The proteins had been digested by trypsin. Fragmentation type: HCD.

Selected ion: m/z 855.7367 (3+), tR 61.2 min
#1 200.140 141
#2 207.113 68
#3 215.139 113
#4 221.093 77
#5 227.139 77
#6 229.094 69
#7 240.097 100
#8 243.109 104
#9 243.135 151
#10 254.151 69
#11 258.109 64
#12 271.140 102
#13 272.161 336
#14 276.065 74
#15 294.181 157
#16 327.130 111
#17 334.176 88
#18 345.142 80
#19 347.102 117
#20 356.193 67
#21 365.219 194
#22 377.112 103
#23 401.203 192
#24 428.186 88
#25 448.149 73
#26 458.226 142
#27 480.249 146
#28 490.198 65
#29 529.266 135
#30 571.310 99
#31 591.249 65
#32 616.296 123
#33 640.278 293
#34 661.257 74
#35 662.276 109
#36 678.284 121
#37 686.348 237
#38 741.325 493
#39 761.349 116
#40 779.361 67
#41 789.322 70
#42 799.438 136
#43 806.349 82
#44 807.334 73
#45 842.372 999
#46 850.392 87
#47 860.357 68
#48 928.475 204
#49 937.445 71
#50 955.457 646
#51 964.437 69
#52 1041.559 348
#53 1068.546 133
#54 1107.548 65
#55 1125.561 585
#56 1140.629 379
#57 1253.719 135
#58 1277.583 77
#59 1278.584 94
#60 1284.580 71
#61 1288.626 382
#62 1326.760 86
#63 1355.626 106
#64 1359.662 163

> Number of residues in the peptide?
It contains 23 residues.

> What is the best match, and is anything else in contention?
1. SAIEQSYANNQAYGLLTTC(+57.02)DAFK, 99%

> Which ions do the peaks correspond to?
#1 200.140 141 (n/a)
#2 207.113 68 (n/a)
#3 215.139 113 (int(LT))
#4 221.093 77 (int(YG))
#5 227.139 77 (n/a)
#6 229.094 69 (int(NN))
#7 240.097 100 (int(EQ-H2O))
#8 243.109 104 (int(NQ))
#9 243.135 151 (int(IE))
#10 254.151 69 (b3-H2O)
#11 258.109 64 (int(EQ))
#12 271.140 102 (n/a)
#13 272.161 336 (b3)
#14 276.065 74 (int(C(+57.02)D))
#15 294.181 157 (y2)
#16 327.130 111 (int(EQS-H2O))
#17 334.176 88 (int(YGL))
#18 345.142 80 (int(EQS))
#19 347.102 117 (int(C(+57.02)DA))
#20 356.193 67 (n/a)
#21 365.219 194 (y3)
#22 377.112 103 (int(TC(+57.02)D))
#23 401.203 192 (b4)
#24 428.186 88 (n/a)
#25 448.149 73 (int(TC(+57.02)DA))
#26 458.226 142 (n/a)
#27 480.249 146 (y4)
#28 490.198 65 (n/a)
#29 529.266 135 (b5)
#30 571.310 99 (n/a)
#31 591.249 65 (n/a)
#32 616.296 123 (b6)
#33 640.278 293 (y5)
#34 661.257 74 (n/a)
#35 662.276 109 (n/a)
#36 678.284 121 (n/a)
#37 686.348 237 (n/a)
#38 741.325 493 (y6)
#39 761.349 116 (b7-H2O)
#40 779.361 67 (b7)
#41 789.322 70 (n/a)
#42 799.438 136 (n/a)
#43 806.349 82 (n/a)
#44 807.334 73 (n/a)
#45 842.372 999 (y7)
#46 850.392 87 (b8)
#47 860.357 68 (n/a)
#48 928.475 204 (n/a)
#49 937.445 71 (y8-H2O)
#50 955.457 646 (y8)
#51 964.437 69 (b9)
#52 1041.559 348 (n/a)
#53 1068.546 133 (y9)
#54 1107.548 65 (y10-H2O)
#55 1125.561 585 (y10)
#56 1140.629 379 (n/a)
#57 1253.719 135 (n/a)
#58 1277.583 77 (b12)
#59 1278.584 94 (b12 iso1)
#60 1284.580 71 (n/a)
#61 1288.626 382 (y11)
#62 1326.760 86 (n/a)
#63 1355.626 106 (n/a)
#64 1359.662 163 (y12)
Likely co-fragmented peptide: LGESAIVIELPEGEVR (2+, m/z 855.97): b5 458.226, b6 571.310, y6 686.348, y7 799.438, y8 928.475, y9 1041.559, y10 1140.629, y11 1253.719